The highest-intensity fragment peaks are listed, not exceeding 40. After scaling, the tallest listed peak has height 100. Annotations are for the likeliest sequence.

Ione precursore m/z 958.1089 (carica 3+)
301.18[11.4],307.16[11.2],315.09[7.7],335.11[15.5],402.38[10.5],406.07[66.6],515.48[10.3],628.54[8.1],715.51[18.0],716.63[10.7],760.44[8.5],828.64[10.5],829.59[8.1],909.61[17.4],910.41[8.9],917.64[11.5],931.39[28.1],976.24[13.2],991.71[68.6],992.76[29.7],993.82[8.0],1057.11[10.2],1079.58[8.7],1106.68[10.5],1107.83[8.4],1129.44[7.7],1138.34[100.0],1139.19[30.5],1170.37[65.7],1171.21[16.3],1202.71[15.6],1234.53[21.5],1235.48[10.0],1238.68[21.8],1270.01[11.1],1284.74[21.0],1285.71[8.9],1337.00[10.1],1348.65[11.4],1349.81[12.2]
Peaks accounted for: y3 +LNR 402.38, y4 +I 515.48, y5 +L 628.54, y5^2 315.09, y6 +S 715.51, y7 +L 828.64, y8 +Y 991.71, y9 +D 1106.68, y11 +TE 1337.00, y17^2 1057.11, y19^2 +PE 1170.37, y20^2 +K 1234.53, y21^2 +A 1270.01, b2 +C(+71.04)C(+57.02) 335.11, b3 +A 406.07, b6 +KPE 760.44, b8 +SE 976.24, b17^2 1079.58, a2 307.16, b22^2 or y22^2 1349.81, y6 13C 716.63, y8 13C 992.76, y9 13C 1107.83
Leading candidate: C(+71.04)C(+57.02)AKPESERM(+15.99)PC(+57.02)TEDYLSLILNR - fairly confident
Mods: propionamide on C1, carbamidomethylation on C2, oxidation on M10 and carbamidomethylation on C12
Chemical formula: C118H194N34O41S4
Precursor error: +0.9 ppm
Backbone bonds with an ion: 13 of 22
Order taken from the database: C1-C2, P5-E6, S7-E8, R9-C12, T13-E14, L21-R23

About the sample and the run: The sample originates from Ovis aries. Granulosa cells lysed in SDS buffer; 50 µg protein run on SDS-PAGE, cut into 4 strips, in-gel reduced, alkylated, trypsin digested, C18 cleaned; nanoLC (C18, 90 min gradient) on LTQ Orbitrap Velos Pro, positive DDA top-20 CID. Conditions of this sample: strain: Ile-de-France; material: granulosa cells from preovulatory follicles; fraction: gel band 2. Protease used: trypsin. Which instrument? LTQ Orbitrap Velos. Low-resolution MS/MS; allow 0.5 m/z on fragment masses.